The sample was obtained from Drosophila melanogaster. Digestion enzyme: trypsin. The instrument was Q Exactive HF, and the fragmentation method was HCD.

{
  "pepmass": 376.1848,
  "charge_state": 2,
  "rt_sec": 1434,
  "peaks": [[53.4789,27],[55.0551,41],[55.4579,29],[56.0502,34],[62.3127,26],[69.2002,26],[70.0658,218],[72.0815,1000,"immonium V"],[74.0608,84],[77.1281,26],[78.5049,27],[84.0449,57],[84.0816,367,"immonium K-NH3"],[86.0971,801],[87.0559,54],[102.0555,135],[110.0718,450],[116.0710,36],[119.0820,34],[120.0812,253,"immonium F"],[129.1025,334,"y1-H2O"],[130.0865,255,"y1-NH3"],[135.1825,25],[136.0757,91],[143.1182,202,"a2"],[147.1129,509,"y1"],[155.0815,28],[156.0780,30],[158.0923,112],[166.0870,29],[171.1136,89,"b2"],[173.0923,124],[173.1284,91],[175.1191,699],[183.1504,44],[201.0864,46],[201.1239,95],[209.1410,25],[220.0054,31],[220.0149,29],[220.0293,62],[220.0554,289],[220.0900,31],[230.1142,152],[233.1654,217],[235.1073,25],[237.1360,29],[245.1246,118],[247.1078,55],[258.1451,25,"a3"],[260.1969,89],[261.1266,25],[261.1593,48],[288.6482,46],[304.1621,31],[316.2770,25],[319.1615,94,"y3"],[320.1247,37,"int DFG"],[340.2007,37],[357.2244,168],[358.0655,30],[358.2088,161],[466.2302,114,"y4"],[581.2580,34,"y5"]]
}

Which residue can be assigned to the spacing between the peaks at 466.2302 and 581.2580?
Observed 115.0278, residue mass 115.0269, matched to aspartate (D).

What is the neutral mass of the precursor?
(m/z − 1.00728) × 2 = 750.355 Da.

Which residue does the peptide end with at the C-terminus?
K (lysine).

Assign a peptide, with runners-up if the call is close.
VADFGDK
Conf.: fairly confident

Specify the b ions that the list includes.
b2.

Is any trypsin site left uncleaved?
None.

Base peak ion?
The ion immonium V gives the peak at m/z 72.0815; it corresponds to the immonium ion of valine.

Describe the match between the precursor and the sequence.
The calculated m/z equals 376.1847; accordingly, the error equals +0.3 ppm.